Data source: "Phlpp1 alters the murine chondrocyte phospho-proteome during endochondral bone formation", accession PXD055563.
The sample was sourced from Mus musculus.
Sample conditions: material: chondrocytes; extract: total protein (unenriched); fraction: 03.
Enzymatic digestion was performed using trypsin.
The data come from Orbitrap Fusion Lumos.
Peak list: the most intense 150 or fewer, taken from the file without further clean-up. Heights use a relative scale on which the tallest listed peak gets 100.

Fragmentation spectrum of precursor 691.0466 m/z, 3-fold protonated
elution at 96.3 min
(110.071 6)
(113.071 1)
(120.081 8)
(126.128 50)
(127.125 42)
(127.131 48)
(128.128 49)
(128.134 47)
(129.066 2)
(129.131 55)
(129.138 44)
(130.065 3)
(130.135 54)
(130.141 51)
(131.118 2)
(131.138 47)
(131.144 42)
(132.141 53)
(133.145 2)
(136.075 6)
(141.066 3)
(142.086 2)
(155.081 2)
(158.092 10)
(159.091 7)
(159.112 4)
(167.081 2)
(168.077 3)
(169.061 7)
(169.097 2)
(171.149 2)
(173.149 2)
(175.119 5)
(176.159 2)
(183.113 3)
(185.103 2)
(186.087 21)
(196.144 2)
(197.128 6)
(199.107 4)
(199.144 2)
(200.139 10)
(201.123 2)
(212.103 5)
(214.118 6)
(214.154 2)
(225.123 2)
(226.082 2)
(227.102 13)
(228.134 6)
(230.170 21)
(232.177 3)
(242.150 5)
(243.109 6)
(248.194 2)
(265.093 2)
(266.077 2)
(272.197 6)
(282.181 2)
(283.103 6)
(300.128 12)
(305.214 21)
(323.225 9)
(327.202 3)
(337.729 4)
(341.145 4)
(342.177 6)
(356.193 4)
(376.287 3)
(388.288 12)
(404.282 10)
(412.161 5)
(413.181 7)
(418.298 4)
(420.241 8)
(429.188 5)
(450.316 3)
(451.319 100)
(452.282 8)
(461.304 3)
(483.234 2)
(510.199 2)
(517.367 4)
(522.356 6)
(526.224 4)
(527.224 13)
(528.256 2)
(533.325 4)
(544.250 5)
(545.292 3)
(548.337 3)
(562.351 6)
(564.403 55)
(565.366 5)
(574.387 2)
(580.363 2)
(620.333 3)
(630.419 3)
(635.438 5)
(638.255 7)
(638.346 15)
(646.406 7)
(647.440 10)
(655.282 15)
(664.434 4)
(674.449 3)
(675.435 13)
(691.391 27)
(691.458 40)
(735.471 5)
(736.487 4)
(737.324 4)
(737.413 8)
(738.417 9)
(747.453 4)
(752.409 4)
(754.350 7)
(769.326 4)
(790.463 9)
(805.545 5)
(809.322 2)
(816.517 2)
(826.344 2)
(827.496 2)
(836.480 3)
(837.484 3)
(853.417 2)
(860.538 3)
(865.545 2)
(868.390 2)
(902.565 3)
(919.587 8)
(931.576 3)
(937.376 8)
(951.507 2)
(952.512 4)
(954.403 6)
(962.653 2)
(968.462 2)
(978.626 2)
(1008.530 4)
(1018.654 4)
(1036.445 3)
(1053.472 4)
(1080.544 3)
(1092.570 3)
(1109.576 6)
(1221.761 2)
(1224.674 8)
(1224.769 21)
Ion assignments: y1 +K(tmtpro) (451.319), y2 +I (564.403), y4 +LQ (805.545), y5 +N (919.587), y6 +V (1018.654), b2 +NA (186.087), b3 +N (300.128), b5 +PE (526.224), b7 +WN (826.344), b8 +Q (954.403), b9 +V (1053.472), y3-18 (674.449), y3-17 (675.435), y5-17 (902.565), b2-18 (168.077), b2-17 (169.061), b3-17 (283.103), b7-17 (809.322), b8-17 (937.376), b9-17 (1036.445), a2 (158.092), internal QVV (327.202), internal NPE (341.145), internal NQV (342.177), internal NLQ (356.193), internal PEW (413.181), internal WNQ (429.188), internal NPEW (527.224), internal WNQV (528.256), internal PEWNQ (655.282), internal PEWNQV (754.350), W immonium (159.091), whole tag (305.214), reporter (126.128), reporter (127.125), reporter (127.131), reporter (128.128), reporter (128.134), reporter (129.131), reporter (129.138), reporter (130.135), reporter (130.141), reporter (131.138), reporter (131.144), reporter (132.141), reporter (133.145)
Proposed sequence: NANPEWNQVVNLQIK(tmtpro)
Confidence: near certain
Mods: a TMTpro tag on K15
Chemical formula: C86[13C]7H148N24[15N]2O27
Error: -0.1 ppm
Share of listed intensity explained: 64%
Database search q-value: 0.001
Source protein: Myoferlin (Myof, Q69ZN7)
Measured neutral mass: 2070.118 Da
Residues whose order the peaks leave open: N1-A2, P4-E5, W6-N7, L12-Q13